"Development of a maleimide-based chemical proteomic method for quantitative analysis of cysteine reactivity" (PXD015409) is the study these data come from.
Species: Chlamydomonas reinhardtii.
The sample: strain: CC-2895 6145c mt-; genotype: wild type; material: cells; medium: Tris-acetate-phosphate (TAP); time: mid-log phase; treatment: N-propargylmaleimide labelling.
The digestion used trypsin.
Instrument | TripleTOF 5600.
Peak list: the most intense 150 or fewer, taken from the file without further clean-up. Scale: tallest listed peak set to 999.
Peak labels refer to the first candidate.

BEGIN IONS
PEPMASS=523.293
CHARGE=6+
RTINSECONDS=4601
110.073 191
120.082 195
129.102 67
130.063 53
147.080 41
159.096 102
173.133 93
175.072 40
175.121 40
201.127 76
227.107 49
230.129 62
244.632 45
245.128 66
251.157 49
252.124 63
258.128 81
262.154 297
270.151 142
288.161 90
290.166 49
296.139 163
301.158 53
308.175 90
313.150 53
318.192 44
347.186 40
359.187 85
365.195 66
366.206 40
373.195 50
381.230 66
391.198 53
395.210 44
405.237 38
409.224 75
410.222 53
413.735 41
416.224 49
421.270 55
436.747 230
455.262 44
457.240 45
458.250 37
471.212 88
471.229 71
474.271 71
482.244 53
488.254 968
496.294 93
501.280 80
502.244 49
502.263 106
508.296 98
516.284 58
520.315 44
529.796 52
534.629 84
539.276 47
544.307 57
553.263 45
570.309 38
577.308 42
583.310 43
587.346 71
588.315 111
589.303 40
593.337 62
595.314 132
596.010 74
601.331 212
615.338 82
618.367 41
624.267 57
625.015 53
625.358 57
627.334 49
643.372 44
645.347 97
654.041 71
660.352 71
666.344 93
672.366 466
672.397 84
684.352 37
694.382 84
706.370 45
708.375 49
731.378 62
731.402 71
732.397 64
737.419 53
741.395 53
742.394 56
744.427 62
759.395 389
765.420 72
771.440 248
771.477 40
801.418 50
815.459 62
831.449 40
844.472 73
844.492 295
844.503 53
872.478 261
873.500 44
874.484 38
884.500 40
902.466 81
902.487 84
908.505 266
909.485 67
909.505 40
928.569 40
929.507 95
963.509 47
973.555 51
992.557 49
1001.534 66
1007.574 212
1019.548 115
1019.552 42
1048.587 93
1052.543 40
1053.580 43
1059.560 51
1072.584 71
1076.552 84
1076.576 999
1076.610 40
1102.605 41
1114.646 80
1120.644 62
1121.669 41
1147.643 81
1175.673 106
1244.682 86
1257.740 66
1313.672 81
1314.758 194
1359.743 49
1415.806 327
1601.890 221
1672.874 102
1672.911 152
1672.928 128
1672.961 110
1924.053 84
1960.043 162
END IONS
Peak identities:
- 175.121: y1 +R
- 262.154: y2 +S
- 391.198: y3 +E
- 488.254: y4 +P
- 244.632: y4²⁺
- 601.331: y5 +I
- 672.366: y6 +A
- 771.440: y7 +V
- 908.505: y8 +H
- 1007.574: y9 +V
- 1120.644: y10 +L
- 1314.758: y12 +GH
- 1415.806: y13 +T
- 1601.890: y14 +W
- 534.629: y14³⁺
- 1672.874: y15 +A
- 596.010: y16³⁺ +L
- 625.015: y17³⁺ +S
- 1960.043: y18 +S
- 365.195: b3 +LNH
- 502.263: b4 +H
- 615.338: b5 +L
- 308.175: b5²⁺
- 759.395: b7 +SG
- 872.478: b8 +L
- 436.747: b8²⁺
- 1019.548: b9 +F
- 1076.552: b10 +G
- 588.315: b11²⁺ +V
- 245.128: y2-NH3
- 471.212: y4-NH3
- 884.500: y16-H2O²⁺
- 347.186: b3-H2O
- 684.352: b6-H2O
- 741.395: b7-H2O
- 1001.534: b9-H2O
- 501.280: b9-H2O²⁺
- 1059.560: b10-NH3
- 1244.682: b12-H2O
- 666.344: b13-H2O²⁺
- 902.466: b17-NH3²⁺
- 587.346: a5
- 731.402: a7
- 175.072: int. SS
- 296.139: int. TGH
- 409.224: int. TGHL
- 110.073: Imm-H
- 120.082: Imm-F
- 909.505: y8 iso1
Interpretation: LNHHLSGLFGVSSLAWTGHLVHVAIPESR (confident, 99%)
Mods: none; Calculated monoisotopic mass: 3133.6574 Da; Share of listed intensity explained: 49%; Backbone bonds with an ion: 24 of 28; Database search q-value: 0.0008; From protein: Photosystem I P700 chlorophyll a apoprotein A2 (psaB, P09144); Protein positions: 176-204; Precursor neutral mass: 3133.714 Da